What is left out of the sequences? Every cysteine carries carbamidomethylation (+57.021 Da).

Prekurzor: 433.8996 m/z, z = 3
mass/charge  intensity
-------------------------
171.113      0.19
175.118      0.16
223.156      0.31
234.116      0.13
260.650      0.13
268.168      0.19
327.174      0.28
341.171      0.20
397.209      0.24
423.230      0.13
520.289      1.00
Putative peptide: PGLEFHVPFTR 0.99
Mods: none; Molecular formula: C62H90N16O15; Backbone bonds with an ion: 6 of 10; Source protein: Imidazoleglycerol-phosphate dehydratase (hisB, Q1LIA8); Protein's organism: Cupriavidus metallidurans; Measured neutral mass: 1298.677 Da
Peak assignments:
- 171.113: internal-GL
- 175.118: y1
- 260.650: y4++
- 268.168: b3
- 341.171: b6++
- 397.209: b4
- 423.230: y3
- 520.289: y4

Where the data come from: The biological material was derived from Cupriavidus metallidurans CH34. Recorded for this sample: medium: Tris-buffered mineral salt medium with sodium gluconate. Digestion was done with trypsin. Tandem mass spectra were obtained on Orbitrap Exploris 480 by means of HCD fragmentation.